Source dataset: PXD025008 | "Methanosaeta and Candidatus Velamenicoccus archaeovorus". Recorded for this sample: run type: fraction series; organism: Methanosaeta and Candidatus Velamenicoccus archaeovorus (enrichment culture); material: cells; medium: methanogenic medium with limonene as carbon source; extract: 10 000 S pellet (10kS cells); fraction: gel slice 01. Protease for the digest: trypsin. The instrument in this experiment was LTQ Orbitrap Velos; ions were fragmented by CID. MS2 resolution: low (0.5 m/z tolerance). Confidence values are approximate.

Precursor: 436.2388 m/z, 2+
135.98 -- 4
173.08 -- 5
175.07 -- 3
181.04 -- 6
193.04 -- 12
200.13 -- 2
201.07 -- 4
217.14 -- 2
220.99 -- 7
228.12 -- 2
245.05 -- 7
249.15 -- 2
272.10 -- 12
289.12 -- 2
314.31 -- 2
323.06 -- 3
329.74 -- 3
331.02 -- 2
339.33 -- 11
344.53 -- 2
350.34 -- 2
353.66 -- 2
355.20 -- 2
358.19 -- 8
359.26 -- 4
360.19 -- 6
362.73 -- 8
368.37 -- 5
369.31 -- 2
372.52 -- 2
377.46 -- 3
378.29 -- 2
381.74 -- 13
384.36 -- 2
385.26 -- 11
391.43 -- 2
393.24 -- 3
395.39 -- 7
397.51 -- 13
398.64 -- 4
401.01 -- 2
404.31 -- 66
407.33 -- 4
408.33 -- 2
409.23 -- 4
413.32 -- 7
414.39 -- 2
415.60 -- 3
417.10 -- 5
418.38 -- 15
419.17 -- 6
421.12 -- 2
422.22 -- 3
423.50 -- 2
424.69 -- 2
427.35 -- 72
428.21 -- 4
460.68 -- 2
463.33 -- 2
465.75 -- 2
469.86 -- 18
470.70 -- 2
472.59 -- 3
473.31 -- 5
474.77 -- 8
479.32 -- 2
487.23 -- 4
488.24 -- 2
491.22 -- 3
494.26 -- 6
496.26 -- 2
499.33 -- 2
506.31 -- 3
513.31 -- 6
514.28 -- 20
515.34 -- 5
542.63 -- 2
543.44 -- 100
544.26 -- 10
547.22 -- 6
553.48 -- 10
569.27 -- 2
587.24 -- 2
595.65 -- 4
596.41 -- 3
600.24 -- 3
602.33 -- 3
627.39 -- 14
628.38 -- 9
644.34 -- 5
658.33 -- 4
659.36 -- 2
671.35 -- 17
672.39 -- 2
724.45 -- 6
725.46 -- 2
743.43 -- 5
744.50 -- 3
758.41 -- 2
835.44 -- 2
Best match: M[Oxidation]PLELPR
Match probability: 0.99
Could also be: none found
Error: -0.3 ppm | Bond coverage: 6 of 6 | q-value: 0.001 | Measured neutral mass: 870.463 Da
Marked peaks:
427.35  prec-18^2
514.28  y4
627.39  y5
272.10  y2
385.26  y3
362.73  y6^2
358.19  b3
245.05  b2
724.45  y6
515.34  y4 iso1
487.23  b4
600.24  b5
175.07  y1
217.14  a2
496.26  y4-18
488.24  b4 iso1
725.46  y6 iso1